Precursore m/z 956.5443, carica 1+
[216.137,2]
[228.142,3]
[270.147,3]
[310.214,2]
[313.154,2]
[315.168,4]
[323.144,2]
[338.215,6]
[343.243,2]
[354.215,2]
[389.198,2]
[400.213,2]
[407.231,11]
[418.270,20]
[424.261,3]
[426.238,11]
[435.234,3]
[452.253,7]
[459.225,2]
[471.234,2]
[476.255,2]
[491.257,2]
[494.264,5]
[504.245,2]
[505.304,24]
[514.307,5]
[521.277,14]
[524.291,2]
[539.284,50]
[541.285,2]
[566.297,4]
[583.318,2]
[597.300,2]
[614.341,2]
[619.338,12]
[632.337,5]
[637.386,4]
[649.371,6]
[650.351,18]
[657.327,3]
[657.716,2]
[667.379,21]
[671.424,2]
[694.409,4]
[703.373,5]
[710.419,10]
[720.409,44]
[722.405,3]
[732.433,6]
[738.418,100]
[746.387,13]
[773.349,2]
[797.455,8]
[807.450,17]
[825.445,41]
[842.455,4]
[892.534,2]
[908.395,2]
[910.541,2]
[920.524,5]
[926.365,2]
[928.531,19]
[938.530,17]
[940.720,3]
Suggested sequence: [Gln->pyro-Glu]-QLLNSKASL 0.99
Mods: cyclisation to pyroglutamate on the N-terminus
Molecular formula: C42H73N11O14
Precursor mass error: +3.3 ppm
Cleavages seen: 7 of 8
Protein: V-set domain-containing T-cell activation inhibitor 1 (VTCN1, Q7Z7D3)
Position in protein: 252-260
Protein's organism: Homo sapiens
Precursor neutral mass: 955.537 Da
Order not shown by the fragments: Q1-L2
Fragment matches: 216.14 (internal SK) | 310.21 (a3) | 315.17 (internal LNS) | 338.22 (b3) | 418.27 (y4) | 424.26 (a4) | 435.23 (b4-NH3) | 452.25 (b4) | 505.30 (y5) | 521.28 (b5-H2O) | 539.28 (b5) | 619.34 (y6) | 649.37 (b6-H2O) | 650.35 (b6-NH3) | 667.38 (b6) | 710.42 (a7) | 720.41 (b7-H2O) | 732.43 (y7) | 738.42 (b7) | 797.46 (a8) | 807.45 (b8-H2O) | 825.45 (b8) | 938.53 (parent-H2O)

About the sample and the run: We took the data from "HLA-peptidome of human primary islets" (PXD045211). The specimen is from Homo sapiens. Experimental condition: material: pancreatic islets; clinical group: non-diabetic donor; treatment: none (untreated); extract: HLA class I-bound peptides (W6/32 immunoprecipitation). No enzymatic digestion preceded the measurement of these peptides. MS/MS acquired on timsTOF SCP.